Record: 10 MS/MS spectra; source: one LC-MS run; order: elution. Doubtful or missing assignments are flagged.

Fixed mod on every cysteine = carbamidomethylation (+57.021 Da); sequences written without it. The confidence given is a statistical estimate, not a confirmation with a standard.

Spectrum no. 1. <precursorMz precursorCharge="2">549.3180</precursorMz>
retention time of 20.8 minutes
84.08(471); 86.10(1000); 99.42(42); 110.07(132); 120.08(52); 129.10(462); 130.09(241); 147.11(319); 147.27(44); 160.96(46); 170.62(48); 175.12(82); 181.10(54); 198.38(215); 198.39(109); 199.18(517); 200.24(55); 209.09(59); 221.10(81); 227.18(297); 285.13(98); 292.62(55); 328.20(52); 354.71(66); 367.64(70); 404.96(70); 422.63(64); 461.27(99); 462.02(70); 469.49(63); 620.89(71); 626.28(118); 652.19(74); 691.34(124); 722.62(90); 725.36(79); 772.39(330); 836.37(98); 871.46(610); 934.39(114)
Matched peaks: [(147.11, "y(1)"), (461.27, "y(4)"), (772.39, "y(7)"), (871.46, "y(8)"), (227.18, "b(2)"), (129.10, "y(1)-18"), (130.09, "y(1)-17"), (199.18, "a(2)"), (84.08, "immonium K-17"), (86.10, "immonium L/I"), (110.07, "immonium H")]
Assignment: IIVSSHSQVK (0.90)

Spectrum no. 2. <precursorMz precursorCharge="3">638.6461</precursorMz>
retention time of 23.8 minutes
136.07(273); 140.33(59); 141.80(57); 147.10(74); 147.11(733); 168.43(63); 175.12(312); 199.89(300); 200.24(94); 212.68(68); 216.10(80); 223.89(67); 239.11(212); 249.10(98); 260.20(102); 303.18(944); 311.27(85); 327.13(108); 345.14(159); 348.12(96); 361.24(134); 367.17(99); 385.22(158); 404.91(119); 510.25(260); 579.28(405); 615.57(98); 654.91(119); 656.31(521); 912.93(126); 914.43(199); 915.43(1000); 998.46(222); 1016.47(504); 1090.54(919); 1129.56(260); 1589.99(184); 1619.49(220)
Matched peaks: [(175.12, "y(1)"), (303.18, "y(2)"), (656.31, "y(5)"), (1090.54, "y(9)"), (345.14, "b(3)"), (327.13, "b(3)-18"), (367.17, "internal THQ")]
Assignment: [Acetyl]-STNITHQPSHITHDQR (0.90)

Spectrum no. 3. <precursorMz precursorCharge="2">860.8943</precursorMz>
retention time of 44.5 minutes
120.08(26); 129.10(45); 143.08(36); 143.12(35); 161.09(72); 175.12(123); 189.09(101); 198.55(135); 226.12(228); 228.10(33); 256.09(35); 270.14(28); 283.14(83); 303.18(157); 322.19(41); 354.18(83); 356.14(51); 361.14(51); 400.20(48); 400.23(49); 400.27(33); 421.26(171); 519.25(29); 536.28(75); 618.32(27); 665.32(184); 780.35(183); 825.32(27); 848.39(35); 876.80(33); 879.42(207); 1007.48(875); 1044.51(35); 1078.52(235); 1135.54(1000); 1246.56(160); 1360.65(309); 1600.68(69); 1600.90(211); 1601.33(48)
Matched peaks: [(175.12, "y(1)"), (322.19, "y(2)"), (421.26, "y(3)"), (536.28, "y(4)"), (665.32, "y(5)"), (780.35, "y(6)"), (879.42, "y(7)"), (1007.48, "y(9)"), (1078.52, "y(10)"), (1135.54, "y(11)"), (1360.65, "y(13)"), (189.09, "b(2)"), (361.14, "b(4)"), (519.25, "y(4)-17"), (1246.56, "y(12)-17"), (228.10, "b(3)-18"), (161.09, "a(2)"), (226.12, "internal PQ"), (283.14, "internal PQG"), (354.18, "internal PQGA"), (120.08, "immonium F")]
Assignment: STGDPQGAGAVDEDVFR (0.99)

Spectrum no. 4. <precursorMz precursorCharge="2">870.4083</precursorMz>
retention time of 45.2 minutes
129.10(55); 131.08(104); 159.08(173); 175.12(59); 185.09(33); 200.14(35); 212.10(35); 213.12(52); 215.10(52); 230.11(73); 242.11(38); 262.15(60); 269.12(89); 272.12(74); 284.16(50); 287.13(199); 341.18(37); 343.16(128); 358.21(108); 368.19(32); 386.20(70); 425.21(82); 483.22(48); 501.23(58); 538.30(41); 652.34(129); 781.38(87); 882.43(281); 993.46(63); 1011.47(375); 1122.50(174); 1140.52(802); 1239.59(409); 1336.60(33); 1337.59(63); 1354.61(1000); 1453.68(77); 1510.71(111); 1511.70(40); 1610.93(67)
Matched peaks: [(175.12, "y(1)"), (262.15, "y(2)"), (425.21, "y(3)"), (538.30, "y(4)"), (652.34, "y(5)"), (781.38, "y(6)"), (882.43, "y(7)"), (1011.47, "y(8)"), (1140.52, "y(9)"), (1239.59, "y(10)"), (1354.61, "y(11)"), (1453.68, "y(12)"), (1510.71, "y(13)"), (159.08, "b(2)"), (230.11, "b(3)"), (287.13, "b(4)"), (386.20, "b(5)"), (501.23, "b(6)"), (993.46, "y(8)-18"), (1122.50, "y(9)-18"), (1336.60, "y(11)-18"), (1337.59, "y(11)-17"), (212.10, "b(3)-18"), (269.12, "b(4)-18"), (368.19, "b(5)-18"), (483.22, "b(6)-18"), (131.08, "a(2)"), (358.21, "a(5)"), (215.10, "internal VD"), (272.12, "internal GVD"), (343.16, "internal AGVD")]
Assignment: SAAGVDVEETENLYSR (0.99)

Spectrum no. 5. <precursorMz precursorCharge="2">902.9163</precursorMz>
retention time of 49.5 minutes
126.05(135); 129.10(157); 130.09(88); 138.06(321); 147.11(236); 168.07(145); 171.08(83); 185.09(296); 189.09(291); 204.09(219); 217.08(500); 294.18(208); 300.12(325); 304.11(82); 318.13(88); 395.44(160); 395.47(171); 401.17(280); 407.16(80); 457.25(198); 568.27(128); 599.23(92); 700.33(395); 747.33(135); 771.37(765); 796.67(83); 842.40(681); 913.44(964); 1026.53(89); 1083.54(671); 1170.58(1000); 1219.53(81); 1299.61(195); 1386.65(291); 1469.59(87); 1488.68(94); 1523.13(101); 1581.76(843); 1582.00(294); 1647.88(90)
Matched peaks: [(147.11, "y(1)"), (294.18, "y(2)"), (457.25, "y(3)"), (700.33, "y(5)"), (771.37, "y(6)"), (842.40, "y(7)"), (913.44, "y(8)"), (1026.53, "y(9)"), (1083.54, "y(10)"), (1170.58, "y(11)"), (1299.61, "y(12)"), (1386.65, "y(13)"), (217.08, "b(2)"), (318.13, "b(3)"), (1219.53, "b(13)"), (129.10, "y(1)-18"), (130.09, "y(1)-17"), (568.27, "y(4)-18"), (300.12, "b(3)-18"), (401.17, "b(4)-18"), (189.09, "a(2)"), (304.11, "internal SES"), (407.16, "internal NEY")]
Assignment: SETTSESGLAAANEYFK (0.99)

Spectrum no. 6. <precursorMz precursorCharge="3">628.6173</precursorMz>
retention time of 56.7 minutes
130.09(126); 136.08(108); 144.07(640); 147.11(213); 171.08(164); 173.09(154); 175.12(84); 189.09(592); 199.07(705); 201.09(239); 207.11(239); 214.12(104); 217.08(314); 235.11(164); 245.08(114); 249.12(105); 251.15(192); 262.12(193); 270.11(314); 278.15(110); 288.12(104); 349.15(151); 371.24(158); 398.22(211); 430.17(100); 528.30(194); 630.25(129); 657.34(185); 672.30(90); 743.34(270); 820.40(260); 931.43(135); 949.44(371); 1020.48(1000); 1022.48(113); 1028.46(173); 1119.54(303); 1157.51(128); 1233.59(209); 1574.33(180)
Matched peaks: [(147.11, "y(1)"), (278.15, "y(2)"), (528.30, "y(4)"), (657.34, "y(5)"), (820.40, "y(6)"), (949.44, "y(7)"), (1020.48, "y(8)"), (1119.54, "y(9)"), (1233.59, "y(10)"), (217.08, "b(2)"), (288.12, "b(3)"), (130.09, "y(1)-17"), (931.43, "y(7)-18"), (199.07, "b(2)-18"), (270.11, "b(3)-18"), (189.09, "a(2)"), (173.09, "internal TA"), (201.09, "internal AE"), (207.11, "internal SF-28"), (214.12, "internal NV"), (235.11, "internal SF"), (251.15, "internal HL"), (262.12, "internal FN"), (349.15, "internal SFN"), (430.17, "internal YEH"), (136.08, "immonium Y")]
Assignment: DTAESFNVAEYEHLMK (0.90)

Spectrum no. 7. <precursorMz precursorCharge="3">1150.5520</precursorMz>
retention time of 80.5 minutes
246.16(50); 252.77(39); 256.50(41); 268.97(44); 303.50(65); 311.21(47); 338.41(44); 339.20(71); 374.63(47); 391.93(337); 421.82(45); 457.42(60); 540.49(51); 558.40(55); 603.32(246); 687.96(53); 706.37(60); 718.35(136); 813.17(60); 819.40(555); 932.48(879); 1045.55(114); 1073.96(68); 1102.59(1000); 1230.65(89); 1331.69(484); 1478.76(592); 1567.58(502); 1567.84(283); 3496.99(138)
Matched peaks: [(246.16, "y(2)"), (603.32, "y(5)"), (718.35, "y(6)"), (819.40, "y(7)"), (932.48, "y(8)"), (1045.55, "y(9)"), (1102.59, "y(10)"), (1230.65, "y(11)"), (1331.69, "y(12)"), (1478.76, "y(13)"), (339.20, "internal PQI")]
Assignment: SVTDNELENMLESGNPQIFTQGIITDTQQAR (0.90)

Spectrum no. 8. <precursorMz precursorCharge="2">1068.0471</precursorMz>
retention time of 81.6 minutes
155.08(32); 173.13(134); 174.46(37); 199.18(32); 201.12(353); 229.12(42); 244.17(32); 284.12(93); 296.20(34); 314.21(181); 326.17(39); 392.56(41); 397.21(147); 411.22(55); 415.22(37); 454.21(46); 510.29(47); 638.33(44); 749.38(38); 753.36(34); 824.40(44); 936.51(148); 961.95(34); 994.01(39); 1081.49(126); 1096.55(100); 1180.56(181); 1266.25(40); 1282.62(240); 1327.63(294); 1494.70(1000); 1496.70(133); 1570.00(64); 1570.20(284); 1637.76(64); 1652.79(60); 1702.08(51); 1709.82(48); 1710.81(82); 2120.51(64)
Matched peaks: [(936.51, "y(8)"), (1096.55, "y(9)"), (1282.62, "y(10)"), (1494.70, "y(12)"), (229.12, "b(2)"), (415.22, "b(4)"), (397.21, "b(4)-18"), (510.29, "b(5)-18"), (201.12, "a(2)"), (326.17, "internal LPD")]
Assignment: LDVSLLPDWCPSSILTYR (0.90)
Probably co-isolated: SILLGPEVFVEQADALCFK, 2+, precursor 1068.56. Ions: b(3) 314.21, y(3) 454.21, y(5) 638.33, y(6) 753.36, y(7) 824.40, y(9) 1081.49, y(10) 1180.56, y(11) 1327.63, y(14) 1652.79, y(15) 1709.82

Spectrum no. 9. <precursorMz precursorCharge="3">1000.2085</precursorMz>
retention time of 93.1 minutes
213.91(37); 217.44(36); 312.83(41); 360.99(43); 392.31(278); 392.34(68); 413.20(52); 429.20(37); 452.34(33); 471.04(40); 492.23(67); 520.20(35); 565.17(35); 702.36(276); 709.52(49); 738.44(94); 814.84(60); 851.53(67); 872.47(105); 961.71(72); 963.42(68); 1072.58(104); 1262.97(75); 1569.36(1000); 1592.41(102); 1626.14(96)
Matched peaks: [(492.23, "y(4)"), (702.36, "y(6)"), (872.47, "y(8)"), (1072.58, "y(10)"), (738.44, "b(7)"), (851.53, "b(8)"), (413.20, "internal PLSD")]
Assignment: ILPLSDVIFPNQFEAEILSGIPITDEK (0.60); or something else (0.40)

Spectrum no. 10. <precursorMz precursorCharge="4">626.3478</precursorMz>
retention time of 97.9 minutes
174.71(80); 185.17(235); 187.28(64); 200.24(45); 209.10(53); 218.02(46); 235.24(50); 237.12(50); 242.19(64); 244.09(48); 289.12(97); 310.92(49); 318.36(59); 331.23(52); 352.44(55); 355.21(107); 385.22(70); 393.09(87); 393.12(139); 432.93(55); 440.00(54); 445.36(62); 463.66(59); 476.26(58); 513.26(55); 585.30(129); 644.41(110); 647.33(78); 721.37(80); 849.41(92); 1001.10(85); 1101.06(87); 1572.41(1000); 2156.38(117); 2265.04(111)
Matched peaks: [(355.21, "y(3)"), (585.30, "y(5)"), (849.41, "y(7)"), (644.41, "b(6)"), (242.19, "a(3)")]
Assignment: GVLKVFLENVIRDAVTYTEHAK (0.60); or something else (0.40)

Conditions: The sample comes from Schistosoma mansoni. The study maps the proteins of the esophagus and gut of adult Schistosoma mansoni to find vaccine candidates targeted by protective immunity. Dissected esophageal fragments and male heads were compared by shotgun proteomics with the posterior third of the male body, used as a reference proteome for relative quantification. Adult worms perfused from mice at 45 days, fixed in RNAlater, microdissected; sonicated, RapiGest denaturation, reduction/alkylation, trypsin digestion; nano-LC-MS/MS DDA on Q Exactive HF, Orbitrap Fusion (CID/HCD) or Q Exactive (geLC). Conditions of this sample: material: esophageal fragment; time: adult, 45 days after mouse infection. Digestion of the proteins employed trypsin.